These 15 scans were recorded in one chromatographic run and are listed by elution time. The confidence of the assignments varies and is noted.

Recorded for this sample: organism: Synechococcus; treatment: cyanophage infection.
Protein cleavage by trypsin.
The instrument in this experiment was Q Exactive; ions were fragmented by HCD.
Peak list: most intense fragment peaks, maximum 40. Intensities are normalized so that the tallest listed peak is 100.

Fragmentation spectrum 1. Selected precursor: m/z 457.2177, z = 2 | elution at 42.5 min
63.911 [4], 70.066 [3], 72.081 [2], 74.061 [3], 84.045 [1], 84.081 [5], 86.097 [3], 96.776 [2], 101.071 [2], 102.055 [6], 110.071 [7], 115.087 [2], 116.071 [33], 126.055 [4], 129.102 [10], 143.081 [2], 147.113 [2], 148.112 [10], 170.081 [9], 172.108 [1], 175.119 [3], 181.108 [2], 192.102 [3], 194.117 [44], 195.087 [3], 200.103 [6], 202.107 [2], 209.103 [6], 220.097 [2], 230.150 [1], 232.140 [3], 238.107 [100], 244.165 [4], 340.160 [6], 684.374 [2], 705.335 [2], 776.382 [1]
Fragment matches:
y1+ +R 175.119
y2+ +G 232.140
y6+ 705.335
b2+ +HA 209.103
a2+ 181.108
immonium L/I 86.097
immonium H 110.071
Top hit: HANDMLGR, probability 70%; or another sequence or form, probability 30%

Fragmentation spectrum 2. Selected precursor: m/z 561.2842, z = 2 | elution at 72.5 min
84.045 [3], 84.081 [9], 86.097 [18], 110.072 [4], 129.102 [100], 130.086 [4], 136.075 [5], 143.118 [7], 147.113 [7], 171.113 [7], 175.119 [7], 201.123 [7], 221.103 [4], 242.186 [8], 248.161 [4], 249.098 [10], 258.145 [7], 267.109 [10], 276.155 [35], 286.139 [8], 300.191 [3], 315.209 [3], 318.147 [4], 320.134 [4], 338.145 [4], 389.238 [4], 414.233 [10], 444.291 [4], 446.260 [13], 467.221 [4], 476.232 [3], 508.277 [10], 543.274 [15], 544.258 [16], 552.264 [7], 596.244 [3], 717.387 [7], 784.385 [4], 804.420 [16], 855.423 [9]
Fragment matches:
y1+ +R 175.119
y4+ +GLV 444.291
y7+ +GTD 717.387
y8+ +S 804.420
y9++ +M[Oxidation] 476.232
b2+ +VA 171.113
b3+ +M[Oxidation] 318.147
b9-CH4SO+ 784.385
a2+ 143.118
immonium L/I 86.097
Top hit: VAM[Oxidation]SGTDGLVR, probability 80%; or another sequence or form, probability 20%

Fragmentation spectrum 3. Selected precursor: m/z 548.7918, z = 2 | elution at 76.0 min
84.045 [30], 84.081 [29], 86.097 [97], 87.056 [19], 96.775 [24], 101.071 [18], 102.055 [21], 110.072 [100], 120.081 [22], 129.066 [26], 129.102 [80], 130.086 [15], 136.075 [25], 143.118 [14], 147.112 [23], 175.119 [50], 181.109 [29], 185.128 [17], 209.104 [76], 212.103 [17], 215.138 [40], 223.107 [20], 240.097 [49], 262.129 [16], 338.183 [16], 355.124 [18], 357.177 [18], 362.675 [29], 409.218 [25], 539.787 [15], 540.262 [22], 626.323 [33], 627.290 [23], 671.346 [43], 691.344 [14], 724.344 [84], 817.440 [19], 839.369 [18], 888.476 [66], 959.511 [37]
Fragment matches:
y1+ +R 175.119
y7+ 817.440
y7++ 409.218
y8+ +A 888.476
y9+ +A 959.511
b2+ +HA 209.104
b3-H2O+ 262.129
a2+ 181.109
prec-H2O++ 539.787
immonium E-H2O 84.045
immonium L/I 86.097
immonium E 102.055
immonium H 110.072
Top hit: HAAGELETLR, probability 75%; or another sequence or form, probability 25%

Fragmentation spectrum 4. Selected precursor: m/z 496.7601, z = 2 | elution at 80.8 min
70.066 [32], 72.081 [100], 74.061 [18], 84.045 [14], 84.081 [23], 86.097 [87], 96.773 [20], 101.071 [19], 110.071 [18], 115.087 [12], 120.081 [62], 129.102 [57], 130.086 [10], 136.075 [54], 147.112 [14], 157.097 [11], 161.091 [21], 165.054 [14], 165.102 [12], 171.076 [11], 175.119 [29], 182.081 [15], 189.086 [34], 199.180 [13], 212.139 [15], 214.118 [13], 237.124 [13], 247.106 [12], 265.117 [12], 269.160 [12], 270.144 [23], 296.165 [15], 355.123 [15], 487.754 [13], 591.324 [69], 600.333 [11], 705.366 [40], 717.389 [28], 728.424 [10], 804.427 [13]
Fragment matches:
y1+ +R 175.119
y5+ 591.324
y5++ 296.165
y6+ +N 705.366
y7+ +V 804.427
b2+ +TS 189.086
b2-H2O+ 171.076
b3-H2O+ 270.144
a1+ 74.061
a2+ 161.091
prec-H2O++ 487.754
internal-VN 214.118
immonium P 70.066
immonium V 72.081
immonium F 120.081
Top hit: TSVNPTFAR, probability 98%
Mods: none; Elemental formula: C43H69N13O14; Intensity explained: 49%; Residues whose order the peaks leave open: T1-S2, P5-A8

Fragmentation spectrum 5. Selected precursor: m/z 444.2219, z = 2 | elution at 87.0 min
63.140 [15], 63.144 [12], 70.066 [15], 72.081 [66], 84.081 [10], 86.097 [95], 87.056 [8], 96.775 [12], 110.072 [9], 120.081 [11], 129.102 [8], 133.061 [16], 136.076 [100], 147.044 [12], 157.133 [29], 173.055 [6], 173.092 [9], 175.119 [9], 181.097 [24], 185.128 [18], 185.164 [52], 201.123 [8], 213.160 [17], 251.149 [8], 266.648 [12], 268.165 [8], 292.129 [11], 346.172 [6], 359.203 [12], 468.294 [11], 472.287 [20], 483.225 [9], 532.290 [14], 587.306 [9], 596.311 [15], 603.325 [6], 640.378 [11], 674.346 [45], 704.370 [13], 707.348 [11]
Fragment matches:
y1+ +N 133.061
y4+ +VGG 346.172
y5+ +H 483.225
y6+ +L 596.311
b2+ +YQ 292.129
y2-NH3+ 173.055
y7-NH3+ 707.348
internal-LH 251.149
immonium V 72.081
immonium L/I 86.097
immonium N 87.056
immonium H 110.072
immonium Y 136.076
Top hit: YQLHVGGN, probability 70%; or another sequence or form, probability 30%

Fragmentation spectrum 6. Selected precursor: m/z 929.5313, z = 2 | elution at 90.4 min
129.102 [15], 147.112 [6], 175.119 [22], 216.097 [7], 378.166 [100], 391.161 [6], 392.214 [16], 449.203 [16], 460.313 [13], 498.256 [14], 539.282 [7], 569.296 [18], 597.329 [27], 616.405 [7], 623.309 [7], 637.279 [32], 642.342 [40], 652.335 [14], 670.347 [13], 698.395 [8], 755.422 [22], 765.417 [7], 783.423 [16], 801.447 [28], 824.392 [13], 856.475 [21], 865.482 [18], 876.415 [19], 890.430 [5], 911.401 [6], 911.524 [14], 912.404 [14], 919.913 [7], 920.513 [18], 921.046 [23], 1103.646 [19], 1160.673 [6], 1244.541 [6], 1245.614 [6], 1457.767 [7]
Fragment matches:
y1+ +K 147.112
y10+ 1103.646
y16++ 865.482
b7+ 755.422
b16++ 856.475
y1-H2O+ 129.102
b15-H2O++ 783.423
prec-H2O++ 920.513
Top hit: KGQAGQK[Carbamidomethyl]PALTIGEFKK, probability 15%; or KGQAGQKPALTIGEFK[Carbamidomethyl]K, probability 15%; or KGQAGQKPALTIGE[Carbamidomethyl]FKK, probability 5%; or another sequence or form, probability 65%

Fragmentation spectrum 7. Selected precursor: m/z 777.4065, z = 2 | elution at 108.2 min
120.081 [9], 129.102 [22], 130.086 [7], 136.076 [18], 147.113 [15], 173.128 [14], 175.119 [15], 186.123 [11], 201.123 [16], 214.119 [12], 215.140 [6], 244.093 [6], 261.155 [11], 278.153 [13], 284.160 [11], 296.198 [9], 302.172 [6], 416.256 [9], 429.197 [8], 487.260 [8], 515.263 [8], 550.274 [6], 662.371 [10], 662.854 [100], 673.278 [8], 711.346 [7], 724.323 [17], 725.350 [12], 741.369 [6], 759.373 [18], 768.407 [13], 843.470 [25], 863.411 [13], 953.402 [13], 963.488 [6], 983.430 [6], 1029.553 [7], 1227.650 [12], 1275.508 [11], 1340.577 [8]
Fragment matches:
y1+ +R 175.119
y7+ 843.470
y8+ +W 1029.553
y10+ +PT 1227.650
y11++ +P 662.854
b7+ 711.346
prec-H2O++ 768.407
Top hit: AGTPPTWPSKDQLR, probability 90%
Mods: none; Elemental formula: C69H108N20O21; Intensity explained: 34%; Residues whose order the peaks leave open: A1-T3, P5-T6, P8-L13

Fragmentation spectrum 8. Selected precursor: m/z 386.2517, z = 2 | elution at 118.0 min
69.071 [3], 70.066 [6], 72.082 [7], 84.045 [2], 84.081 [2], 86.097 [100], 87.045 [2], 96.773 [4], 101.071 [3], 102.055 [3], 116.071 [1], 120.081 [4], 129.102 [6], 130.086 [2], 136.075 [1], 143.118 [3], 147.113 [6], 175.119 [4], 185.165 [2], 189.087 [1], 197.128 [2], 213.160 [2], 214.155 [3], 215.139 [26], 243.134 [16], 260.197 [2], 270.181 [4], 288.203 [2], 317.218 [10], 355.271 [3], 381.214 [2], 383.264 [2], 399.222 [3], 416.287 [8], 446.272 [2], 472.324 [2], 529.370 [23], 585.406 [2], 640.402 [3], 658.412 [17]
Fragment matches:
y1+ +K 147.113
y2+ +I 260.197
y3+ +G 317.218
y4+ +V 416.287
y5+ +I 529.370
y6+ +E 658.412
b2+ +IE 243.134
y1-H2O+ 129.102
y1-NH3+ 130.086
y6-H2O+ 640.402
a2+ 215.139
internal-IV-CO 185.165
internal-IV 213.160
internal-IVG 270.181
internal-IVGI 383.264
internal-EIVG 399.222
immonium V 72.082
immonium E-H2O 84.045
immonium K-NH3 84.081
immonium L/I 86.097
immonium E 102.055
Top hit: IEIVGIK, probability 99%
Mods: none; Elemental formula: C36H66N8O10; Intensity explained: 83%; Residues whose order the peaks leave open: none

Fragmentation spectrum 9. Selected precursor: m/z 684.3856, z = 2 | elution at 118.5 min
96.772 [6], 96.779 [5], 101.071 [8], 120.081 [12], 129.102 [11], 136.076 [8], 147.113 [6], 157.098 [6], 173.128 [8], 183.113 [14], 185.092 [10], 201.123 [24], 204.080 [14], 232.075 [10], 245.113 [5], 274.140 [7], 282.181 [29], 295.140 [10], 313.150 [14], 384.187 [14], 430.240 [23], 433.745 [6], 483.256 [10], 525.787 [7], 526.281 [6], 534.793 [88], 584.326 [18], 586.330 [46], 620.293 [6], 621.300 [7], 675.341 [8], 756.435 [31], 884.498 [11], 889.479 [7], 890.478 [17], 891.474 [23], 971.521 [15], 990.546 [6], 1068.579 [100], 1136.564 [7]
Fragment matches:
y3+ +PSA 274.140
y4+ +R 430.240
y6+ +GV 586.330
y8+ +AV 756.435
y9+ +Q 884.498
y10+ +S 971.521
y11+ +P 1068.579
y11++ 534.793
y12++ +V 584.326
b2+ +IS 201.123
y9-H2O++ 433.745
y11-H2O++ 525.787
y11-NH3++ 526.281
b2-H2O+ 183.113
b3-H2O+ 282.181
a2+ 173.128
internal-VG-CO 129.102
internal-VG 157.098
internal-PS 185.092
internal-PSQ-H2O 295.140
internal-PSQ 313.150
internal-PSQA 384.187
internal-PSQAV 483.256
immonium Q 101.071
Top hit: ISVPSQAVGVRPSA, probability 99%
Mods: none; Elemental formula: C59H102N18O19; Intensity explained: 78%; Residues whose order the peaks leave open: I1-S2, A7-V8, G9-V10, P12-A14

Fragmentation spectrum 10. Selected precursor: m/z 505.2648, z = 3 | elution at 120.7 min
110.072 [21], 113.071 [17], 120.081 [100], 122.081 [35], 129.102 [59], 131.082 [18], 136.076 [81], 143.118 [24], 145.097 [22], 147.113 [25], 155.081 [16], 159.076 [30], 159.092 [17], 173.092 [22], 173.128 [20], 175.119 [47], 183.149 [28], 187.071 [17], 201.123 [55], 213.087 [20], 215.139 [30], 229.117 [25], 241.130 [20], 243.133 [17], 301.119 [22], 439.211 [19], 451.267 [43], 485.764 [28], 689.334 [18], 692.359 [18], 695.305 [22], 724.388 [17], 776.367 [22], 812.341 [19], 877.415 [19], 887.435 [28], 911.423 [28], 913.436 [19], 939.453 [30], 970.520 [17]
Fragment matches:
y1+ +K 147.113
y9+ 970.520
y9++ 485.764
b2+ +LE 243.133
y1-H2O+ 129.102
b8-H2O+ 877.415
a2+ 215.139
immonium W 159.092
Top hit: LENWPPASLKDDK as its M+1 isotope, probability 40%; or another sequence or form, probability 60%

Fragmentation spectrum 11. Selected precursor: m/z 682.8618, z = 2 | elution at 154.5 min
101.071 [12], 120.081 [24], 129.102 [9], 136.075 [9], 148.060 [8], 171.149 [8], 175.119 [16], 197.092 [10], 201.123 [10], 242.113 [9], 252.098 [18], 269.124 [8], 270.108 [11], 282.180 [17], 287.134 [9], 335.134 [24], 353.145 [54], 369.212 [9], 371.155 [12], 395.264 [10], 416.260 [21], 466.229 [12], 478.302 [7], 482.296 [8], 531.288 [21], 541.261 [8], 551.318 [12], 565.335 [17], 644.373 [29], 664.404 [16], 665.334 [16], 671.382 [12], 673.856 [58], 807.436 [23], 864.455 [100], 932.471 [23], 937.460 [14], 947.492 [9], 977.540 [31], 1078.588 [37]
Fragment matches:
y1+ +R 175.119
y3+ +QL 416.260
y4+ +D 531.288
y5+ +I 644.373
y6+ +Y 807.436
y7+ +G 864.455
y8+ +L 977.540
y9+ +T 1078.588
b2+ +[Carbamidomethyl]-QT 287.134
b2-H2O+ 269.124
b2-NH3+ 270.108
b3-NH3+ 371.155
b5-NH3+ 541.261
prec-H2O++ 673.856
immonium Q 101.071
immonium Y 136.075
Top hit: [Carbamidomethyl]-QTTLGYIDQLR, probability 45%; or another sequence or form, probability 55%

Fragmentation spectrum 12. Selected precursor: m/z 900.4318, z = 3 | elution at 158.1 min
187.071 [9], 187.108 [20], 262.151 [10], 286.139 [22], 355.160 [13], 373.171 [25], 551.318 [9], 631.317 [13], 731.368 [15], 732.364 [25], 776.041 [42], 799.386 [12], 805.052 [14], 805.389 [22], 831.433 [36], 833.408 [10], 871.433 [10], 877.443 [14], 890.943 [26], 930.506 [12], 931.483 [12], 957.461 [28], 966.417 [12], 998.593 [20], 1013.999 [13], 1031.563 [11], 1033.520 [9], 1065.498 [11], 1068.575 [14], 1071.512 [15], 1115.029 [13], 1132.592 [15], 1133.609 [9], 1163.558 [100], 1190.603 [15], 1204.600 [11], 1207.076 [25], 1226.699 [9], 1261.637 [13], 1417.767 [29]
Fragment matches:
y7+ 731.368
y9+ +SL 931.483
y12+ +TGT 1190.603
y13+ +A 1261.637
y13++ 631.317
y18++ 877.443
y19++ +C[Carbamidomethyl] 957.461
y20++ +L 1013.999
y21++ +D 1071.512
y22++ +S 1115.029
y23++ +P 1163.558
y24++ +S 1207.076
y24+++ 805.052
b2+ +AD 187.071
b3+ +V 286.139
b4+ +S 373.171
b4-H2O+ 355.160
internal-VS 187.108
y24+++ isotope 805.389
Top hit: ADVSPSDLC[Carbamidomethyl]GVQAHATGTSLGDLAEAR as its M+1 isotope, probability 99%
Mods: carbamidomethylation on C9; Elemental formula: C110H180N34O43S; Intensity explained: 54%; Residues whose order the peaks leave open: A1-D2, G10-H14, T16-T18, S19-L20, G21-R27

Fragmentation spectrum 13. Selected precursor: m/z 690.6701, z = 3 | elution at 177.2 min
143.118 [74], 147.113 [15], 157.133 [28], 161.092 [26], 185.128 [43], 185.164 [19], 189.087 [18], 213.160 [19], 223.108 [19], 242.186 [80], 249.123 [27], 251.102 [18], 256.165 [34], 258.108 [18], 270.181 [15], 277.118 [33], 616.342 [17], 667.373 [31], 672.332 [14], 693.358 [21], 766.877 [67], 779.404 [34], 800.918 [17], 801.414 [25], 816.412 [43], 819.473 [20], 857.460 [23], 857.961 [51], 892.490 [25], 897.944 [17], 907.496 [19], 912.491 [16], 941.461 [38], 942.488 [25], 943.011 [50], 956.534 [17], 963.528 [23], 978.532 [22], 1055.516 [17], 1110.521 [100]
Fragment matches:
y1+ +K 147.113
y8+ 819.473
y9+ +H 956.534
y14++ 766.877
y15++ +V 816.412
y16++ +Y 897.944
y17++ +S 941.461
b2+ +TS 189.087
y2-H2O+ 242.186
b3-H2O+ 258.108
a2+ 161.092
Top hit: TSSYVFNDAEHGANLFGLK, probability 90%
Mods: none; Elemental formula: C93H136N24O30; Intensity explained: 29%; Residues whose order the peaks leave open: T1-S2, F6-E10, G12-L18

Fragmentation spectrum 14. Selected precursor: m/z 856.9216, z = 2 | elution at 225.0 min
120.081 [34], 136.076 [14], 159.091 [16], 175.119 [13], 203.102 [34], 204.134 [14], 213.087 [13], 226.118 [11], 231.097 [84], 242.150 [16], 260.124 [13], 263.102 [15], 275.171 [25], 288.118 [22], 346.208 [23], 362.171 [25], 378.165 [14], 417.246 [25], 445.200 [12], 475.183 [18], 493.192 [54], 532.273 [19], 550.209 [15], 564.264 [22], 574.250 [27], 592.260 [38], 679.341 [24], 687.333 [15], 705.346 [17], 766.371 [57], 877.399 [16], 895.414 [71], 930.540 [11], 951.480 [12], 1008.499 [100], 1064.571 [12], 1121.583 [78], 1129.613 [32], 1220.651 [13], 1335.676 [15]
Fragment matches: no ion series assigned
Top hit: not identified

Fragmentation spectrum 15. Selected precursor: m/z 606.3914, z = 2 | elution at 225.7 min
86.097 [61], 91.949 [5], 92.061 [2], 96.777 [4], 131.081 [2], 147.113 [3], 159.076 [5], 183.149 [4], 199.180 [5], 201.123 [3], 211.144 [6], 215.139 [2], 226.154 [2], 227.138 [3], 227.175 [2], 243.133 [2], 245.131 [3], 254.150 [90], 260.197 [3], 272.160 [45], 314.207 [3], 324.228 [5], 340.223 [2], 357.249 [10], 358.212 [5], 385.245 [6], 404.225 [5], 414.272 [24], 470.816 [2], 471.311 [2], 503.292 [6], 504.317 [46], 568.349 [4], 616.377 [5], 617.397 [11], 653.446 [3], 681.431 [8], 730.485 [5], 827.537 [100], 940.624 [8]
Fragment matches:
y1+ +K 147.113
y2+ +L 260.197
y4+ +PF 504.317
y5+ +L 617.397
y6+ +L 730.485
y7+ +P 827.537
y7++ 414.272
y8+ +L 940.624
y8++ 470.816
b2+ +AS 159.076
b3+ +L 272.160
b4+ +L 385.245
b3-H2O+ 254.150
a2+ 131.081
a4+ 357.249
internal-LP-CO 183.149
internal-LL-CO 199.180
internal-SL 201.123
internal-LP 211.144
internal-LL 227.175
internal-SLL 314.207
internal-LLP 324.228
internal-LPF 358.212
internal-PLLPF 568.349
internal-PLLPFL 681.431
immonium L/I 86.097
Top hit: ASLLPLLPFLK, probability 98%
Mods: none; Elemental formula: C61H102N12O13; Intensity explained: 91%; Residues whose order the peaks leave open: A1-S2, P8-F9